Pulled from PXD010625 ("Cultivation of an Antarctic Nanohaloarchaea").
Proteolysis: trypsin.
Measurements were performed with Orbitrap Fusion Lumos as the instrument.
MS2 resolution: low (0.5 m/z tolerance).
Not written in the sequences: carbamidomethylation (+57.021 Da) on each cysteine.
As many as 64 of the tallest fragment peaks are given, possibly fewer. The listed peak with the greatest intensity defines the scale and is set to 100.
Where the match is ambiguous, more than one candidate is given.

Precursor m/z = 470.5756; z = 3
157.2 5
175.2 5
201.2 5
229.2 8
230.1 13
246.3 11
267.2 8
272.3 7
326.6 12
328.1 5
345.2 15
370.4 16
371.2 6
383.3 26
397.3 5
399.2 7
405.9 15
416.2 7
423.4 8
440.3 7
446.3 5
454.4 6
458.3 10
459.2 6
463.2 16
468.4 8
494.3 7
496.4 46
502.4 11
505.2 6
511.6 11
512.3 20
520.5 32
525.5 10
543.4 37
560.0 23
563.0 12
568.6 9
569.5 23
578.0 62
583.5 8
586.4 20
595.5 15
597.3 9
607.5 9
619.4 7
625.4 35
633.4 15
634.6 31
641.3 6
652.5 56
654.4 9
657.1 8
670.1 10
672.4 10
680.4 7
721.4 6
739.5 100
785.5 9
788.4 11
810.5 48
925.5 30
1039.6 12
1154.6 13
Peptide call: AALDNDASGVLHAR - firm, 99%
PTMs: none
Formula: C58H96N20O21
Precursor mass error: -0.7 ppm
Cleavages seen: 13 of 13
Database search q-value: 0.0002
Fragment assignments:
175.2: y1 +R
246.3: y2 +A
383.3: y3 +H
496.4: y4 +L
595.5: y5 +V
652.5: y6 +G
739.5: y7 +S
370.4: y7++
810.5: y8 +A
405.9: y8++
925.5: y9 +D
463.2: y9++
1039.6: y10 +N
520.5: y10++
1154.6: y11 +D
578.0: y11++
634.6: y12++ +L
423.4: y12+++
670.1: y13++ +A
157.2: y1-H2O
229.2: y2-NH3
721.4: y7-H2O
454.4: y9-H2O++
625.4: y12-H2O++
654.4: b7-NH3
399.2: b9-H2O++
505.2: b11-H2O++